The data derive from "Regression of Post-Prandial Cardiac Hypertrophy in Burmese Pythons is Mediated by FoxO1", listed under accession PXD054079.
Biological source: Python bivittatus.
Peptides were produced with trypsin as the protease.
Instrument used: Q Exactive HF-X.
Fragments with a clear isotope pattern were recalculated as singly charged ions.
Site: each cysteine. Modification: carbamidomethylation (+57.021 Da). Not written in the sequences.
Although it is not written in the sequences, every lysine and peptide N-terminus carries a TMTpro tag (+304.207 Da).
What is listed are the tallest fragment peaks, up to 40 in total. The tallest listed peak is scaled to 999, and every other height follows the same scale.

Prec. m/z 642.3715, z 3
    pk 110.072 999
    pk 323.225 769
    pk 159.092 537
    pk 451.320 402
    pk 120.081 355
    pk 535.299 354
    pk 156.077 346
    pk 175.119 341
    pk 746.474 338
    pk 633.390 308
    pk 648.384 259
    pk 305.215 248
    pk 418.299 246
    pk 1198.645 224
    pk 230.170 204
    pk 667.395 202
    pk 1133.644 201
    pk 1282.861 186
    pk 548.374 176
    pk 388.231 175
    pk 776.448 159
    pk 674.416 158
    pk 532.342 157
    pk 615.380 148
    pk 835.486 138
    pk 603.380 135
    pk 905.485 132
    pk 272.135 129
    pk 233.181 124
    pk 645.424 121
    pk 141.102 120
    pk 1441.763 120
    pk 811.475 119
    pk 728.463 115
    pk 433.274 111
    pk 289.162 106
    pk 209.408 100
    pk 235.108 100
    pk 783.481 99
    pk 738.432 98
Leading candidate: GAVTLWASPASEK
Confidence: high
Calculated monoisotopic mass: 1924.0915 Da
Error: +0.6 ppm
Bonds covered: 8 of 12
Taxon: Python bivittatus
Residues whose order the peaks leave open: G1-A2, W6-S8, S11-E12
Identified fragments:
- 451.320: y1
- 667.395: y3
- 738.432: y4
- 835.486: y5
- 433.274: b2
- 532.342: b3
- 633.390: b4
- 746.474: b5
- 905.485: y6-NH3
- 615.380: b4-H2O
- 728.463: b5-H2O
- 159.092: imm(W)
- 305.215: tag ion